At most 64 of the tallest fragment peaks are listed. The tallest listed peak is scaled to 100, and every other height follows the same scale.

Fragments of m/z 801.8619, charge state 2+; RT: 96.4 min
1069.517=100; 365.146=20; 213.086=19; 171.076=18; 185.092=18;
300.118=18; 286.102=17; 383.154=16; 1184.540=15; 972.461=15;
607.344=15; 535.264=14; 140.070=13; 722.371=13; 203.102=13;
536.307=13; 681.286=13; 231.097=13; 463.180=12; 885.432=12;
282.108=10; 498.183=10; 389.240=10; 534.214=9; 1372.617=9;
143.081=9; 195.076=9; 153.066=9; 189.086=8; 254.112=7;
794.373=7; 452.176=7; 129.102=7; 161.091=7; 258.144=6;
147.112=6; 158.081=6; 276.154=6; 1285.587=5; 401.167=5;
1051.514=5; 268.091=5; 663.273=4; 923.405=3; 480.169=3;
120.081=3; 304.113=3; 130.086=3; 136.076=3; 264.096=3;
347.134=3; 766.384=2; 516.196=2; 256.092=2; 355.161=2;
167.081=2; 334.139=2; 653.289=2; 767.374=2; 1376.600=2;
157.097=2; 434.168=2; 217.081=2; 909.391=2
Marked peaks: 1069.517: y(9), 213.086: b(2)-H2O, 171.076: int TS-H2O, 185.092: int PS, 300.118: b(3)-H2O, 286.102: int STD-H2O, 1184.540: y(10), 972.461: y(8), 607.344: y(5), 535.264: y(9)(2+), 722.371: y(6), 203.102: a(2), 536.307: y(4), 681.286: int PSYDAF, 231.097: b(2), 463.180: int DPSY, 885.432: y(7), 389.240: y(3), 534.214: int PSYDA, 1372.617: y(12), 189.086: int TS, 129.102: y(1)-H2O, 161.091: int TS-CO, 258.144: y(2)-H2O, 147.112: y(1), 276.154: y(2), 1285.587: y(11), 401.167: b(4)-H2O, 1051.514: y(9)-H2O, 120.081: imm(F), 304.113: int STD, 130.086: y(1)-NH3, 136.076: imm(Y), 516.196: b(5)-H2O, 167.081: int PS-H2O, 334.139: int DAF, 157.097: int PS-CO, 217.081: int TD
Possible peptides:
1. ETSTDPSYDAFLEK | 99%
Formula: C70H103N15O28
Calculated mass: 1601.7097 Da
Precursor mass error: -0.3 ppm
Matched intensity: 73%
Protein: Cofilin (COF1, Q03048)
Residues: 43-56
Residues the ladder does not order: E1-T2

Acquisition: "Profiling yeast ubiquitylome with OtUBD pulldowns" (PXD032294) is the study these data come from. Derived from Saccharomyces cerevisiae. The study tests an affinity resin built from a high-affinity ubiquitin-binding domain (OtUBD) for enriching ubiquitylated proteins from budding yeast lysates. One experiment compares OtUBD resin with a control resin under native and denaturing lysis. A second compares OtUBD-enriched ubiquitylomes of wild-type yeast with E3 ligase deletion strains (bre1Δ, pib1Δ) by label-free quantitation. Recorded for this sample: material: whole cell lysate, affinity pulldown eluate; medium: YPD; time: mid-exponential phase. Digestion: trypsin. The spectra were recorded on Q Exactive.